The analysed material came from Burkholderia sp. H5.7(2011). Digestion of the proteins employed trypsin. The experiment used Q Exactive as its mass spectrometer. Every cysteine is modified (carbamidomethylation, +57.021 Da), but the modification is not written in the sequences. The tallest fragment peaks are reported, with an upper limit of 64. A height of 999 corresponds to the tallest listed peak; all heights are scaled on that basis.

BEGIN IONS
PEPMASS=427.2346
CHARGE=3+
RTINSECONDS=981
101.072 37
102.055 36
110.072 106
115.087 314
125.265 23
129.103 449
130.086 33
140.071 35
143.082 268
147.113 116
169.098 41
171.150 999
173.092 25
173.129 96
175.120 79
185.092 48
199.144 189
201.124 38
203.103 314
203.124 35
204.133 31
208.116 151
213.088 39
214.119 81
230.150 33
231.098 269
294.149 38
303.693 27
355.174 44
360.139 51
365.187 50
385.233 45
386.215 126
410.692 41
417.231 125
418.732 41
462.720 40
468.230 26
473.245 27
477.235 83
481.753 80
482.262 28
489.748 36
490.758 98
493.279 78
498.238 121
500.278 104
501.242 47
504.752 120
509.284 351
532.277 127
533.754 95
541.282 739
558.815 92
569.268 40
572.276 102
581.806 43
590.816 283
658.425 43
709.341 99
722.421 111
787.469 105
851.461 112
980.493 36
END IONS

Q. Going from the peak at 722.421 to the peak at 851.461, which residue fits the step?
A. The interval measures 129.040 and matches glutamate (E), residue mass 129.043.

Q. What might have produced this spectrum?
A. VVTEETKKAM(+15.99)K (almost certain, 99%)

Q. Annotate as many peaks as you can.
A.
102.06  immonium E
129.10  y1-H2O
130.09  y1-NH3
147.11  y1
171.15  a2
173.13  internal VT-CO
199.14  b2
201.12  internal VT
203.10  internal TE-CO
213.09  internal TE-H2O
230.15  y2-CH4SO
231.10  internal TE
294.15  y2
360.14  internal TEE
365.19  y3
417.23  y7-H2O 2+
481.75  y8-H2O 2+
490.76  y8 2+
493.28  y4
509.28  y9-CH4SO 2+
532.28  y9-H2O 2+
541.28  y9 2+
558.82  y10-CH4SO 2+
581.81  y10-H2O 2+
590.82  y10 2+
658.43  y6-CH4SO
722.42  y6
787.47  y7-CH4SO
851.46  y7
980.49  y8